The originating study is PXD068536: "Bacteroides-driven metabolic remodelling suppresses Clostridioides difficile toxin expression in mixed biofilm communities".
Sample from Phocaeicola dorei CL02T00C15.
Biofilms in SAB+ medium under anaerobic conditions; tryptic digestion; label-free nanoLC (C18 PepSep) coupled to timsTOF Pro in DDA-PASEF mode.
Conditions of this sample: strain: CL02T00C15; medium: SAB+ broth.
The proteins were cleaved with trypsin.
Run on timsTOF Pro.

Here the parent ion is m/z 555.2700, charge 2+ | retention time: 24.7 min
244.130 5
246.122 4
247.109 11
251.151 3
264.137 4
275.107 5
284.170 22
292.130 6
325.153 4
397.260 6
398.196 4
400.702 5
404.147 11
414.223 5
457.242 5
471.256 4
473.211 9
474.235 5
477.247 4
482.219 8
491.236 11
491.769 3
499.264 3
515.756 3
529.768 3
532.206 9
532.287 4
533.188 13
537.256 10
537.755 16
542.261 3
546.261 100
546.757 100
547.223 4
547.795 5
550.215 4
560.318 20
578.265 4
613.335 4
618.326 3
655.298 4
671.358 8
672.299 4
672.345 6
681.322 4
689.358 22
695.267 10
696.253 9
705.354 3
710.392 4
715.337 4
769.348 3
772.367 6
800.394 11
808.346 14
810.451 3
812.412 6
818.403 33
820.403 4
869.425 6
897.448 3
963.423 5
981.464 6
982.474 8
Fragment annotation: prec-NH3 2+ 546.757, prec-H2O 2+ 546.261, y6 818.403, y5 689.358, y2 284.170, y4 560.318, b6-H2O 808.346, b4-NH3 533.188, b3-NH3 404.147, y6-H2O 800.394, y7 2+ 491.236, b5-H2O 695.267, b7-H2O 2+ 473.211, b4-H2O 532.206, b5-NH3 696.253, y5-H2O 671.358, y7 isotope 982.474, b7 2+ 482.219, y7 981.464, b2 292.130, y5-NH3 672.345, y3 397.260, b2-NH3 275.107, b7 963.423, y6-H2O 2+ 400.702, b4 550.215, a2 264.137, int IH 251.151
First choice: QYEEYIHK [0.99]
Modified residues: none | Calculated monoisotopic mass: 1108.5189 Da | Intensity explained: 73% | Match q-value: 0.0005 | Precursor neutral mass: 1108.525 Da | Order not fixed by the main ion series: none